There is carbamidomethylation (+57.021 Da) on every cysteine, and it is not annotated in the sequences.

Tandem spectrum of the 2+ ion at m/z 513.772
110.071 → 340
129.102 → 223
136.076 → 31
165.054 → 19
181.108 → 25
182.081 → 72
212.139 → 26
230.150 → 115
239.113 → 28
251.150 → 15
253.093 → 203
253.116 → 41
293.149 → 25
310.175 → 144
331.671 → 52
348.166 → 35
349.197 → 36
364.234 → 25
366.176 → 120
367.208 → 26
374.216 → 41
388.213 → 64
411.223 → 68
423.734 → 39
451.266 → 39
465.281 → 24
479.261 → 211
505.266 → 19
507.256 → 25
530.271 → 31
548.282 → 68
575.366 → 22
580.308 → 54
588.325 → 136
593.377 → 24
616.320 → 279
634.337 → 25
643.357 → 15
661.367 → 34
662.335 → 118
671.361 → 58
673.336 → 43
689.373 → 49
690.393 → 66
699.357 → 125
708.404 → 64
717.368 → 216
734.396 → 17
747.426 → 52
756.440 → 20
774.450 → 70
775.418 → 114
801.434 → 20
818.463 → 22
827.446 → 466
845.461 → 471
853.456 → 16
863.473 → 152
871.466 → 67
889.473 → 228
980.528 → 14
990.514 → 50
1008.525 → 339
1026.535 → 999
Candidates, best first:
1. HDILHTKY, 0.99
Modified residues: none | Chemical formula: C47H71N13O13 | Share of listed intensity explained: 73% | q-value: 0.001 | Precursor neutral mass: 1025.529 Da | Residues the ladder does not order: none
Peak assignments: 110.071 [immonium H] | 136.076 [immonium Y] | 182.081 [y1+] | 212.139 [internal-TK-H2O] | 230.150 [internal-TK] | 239.113 [internal-HT] | 251.150 [internal-LH] | 253.093 [b2+] | 293.149 [y2-NH3+] | 310.175 [y2+] | 348.166 [b3-H2O+] | 349.197 [internal-HTK-H2O] | 364.234 [internal-ILH] | 366.176 [b3+] | 367.208 [internal-HTK] | 411.223 [y3+] | 451.266 [a4+] | 465.281 [internal-ILHT] | 479.261 [b4+] | 530.271 [y4-H2O+] | 548.282 [y4+] | 588.325 [a5+] | 616.320 [b5+] | 643.357 [y5-H2O+] | 661.367 [y5+] | 689.373 [a6+] | 699.357 [b6-H2O+] | 717.368 [b6+] | 756.440 [y6-H2O+] | 774.450 [y6+] | 827.446 [b7-H2O+] | 845.461 [b7+] | 871.466 [y7-H2O+] | 889.473 [y7+] | 1026.535 [parent+]

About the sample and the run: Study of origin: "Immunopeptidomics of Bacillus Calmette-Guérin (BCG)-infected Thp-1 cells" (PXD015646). Sample conditions: organism: Homo sapiens infected with Mycobacterium bovis BCG; strain: THP-1; material: macrophage-like cells (PMA-differentiated); treatment: infection with BCG-GFP; extract: HLA class I-bound peptides (W6/32 immunoprecipitation); fraction: pooled even HPLC fractions. Note that the peptides were measured with no protease digestion. Recorded on Orbitrap Fusion Lumos.